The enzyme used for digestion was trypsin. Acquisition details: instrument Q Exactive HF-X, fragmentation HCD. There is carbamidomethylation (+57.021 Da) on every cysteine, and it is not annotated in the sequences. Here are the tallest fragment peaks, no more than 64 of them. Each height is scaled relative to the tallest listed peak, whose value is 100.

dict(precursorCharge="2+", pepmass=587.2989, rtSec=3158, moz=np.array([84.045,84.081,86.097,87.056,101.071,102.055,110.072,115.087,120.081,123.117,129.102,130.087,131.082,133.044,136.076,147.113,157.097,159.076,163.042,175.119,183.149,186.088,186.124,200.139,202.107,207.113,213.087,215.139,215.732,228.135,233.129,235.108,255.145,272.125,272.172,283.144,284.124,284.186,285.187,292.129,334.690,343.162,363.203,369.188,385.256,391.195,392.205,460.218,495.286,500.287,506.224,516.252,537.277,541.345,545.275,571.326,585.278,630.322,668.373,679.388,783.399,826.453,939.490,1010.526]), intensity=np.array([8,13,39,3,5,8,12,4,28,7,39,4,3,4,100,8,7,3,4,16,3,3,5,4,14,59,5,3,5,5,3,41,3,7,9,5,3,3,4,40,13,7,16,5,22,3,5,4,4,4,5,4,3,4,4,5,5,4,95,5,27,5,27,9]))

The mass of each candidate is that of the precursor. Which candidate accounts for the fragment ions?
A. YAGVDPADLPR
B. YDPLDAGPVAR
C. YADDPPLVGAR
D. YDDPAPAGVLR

Choose A, YAGVDPADLPR. Series b and y, matched ions: 15 for A, 2 for B, 4 for C and 2 for D.

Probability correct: 99%
Peak annotations: 136.076 [immonium Y]; 668.373 [y6]; 207.113 [a2]; 235.108 [b2]; 292.129 [b3]; 129.102 [int(GV-CO)]; 86.097 [immonium L/I]; 783.399 [y7]; 939.490 [y9]; 385.256 [y3]; 175.119 [y1]; 363.203 [a4]; 334.690 [y6^2]; 1010.526 [y10]; 272.172 [y2]; 157.097 [int(GV)]; 343.162 [int(AGVD)]; 272.125 [int(GVD)]; 571.326 [y5]; 228.135 [int(AGV)]; 392.205 [y7^2]; 213.087 [int(DP)]; 506.224 [b5]; 500.287 [y4]; 284.124 [int(DPA)]; 255.145 [y2-NH3]; 391.195 [b4]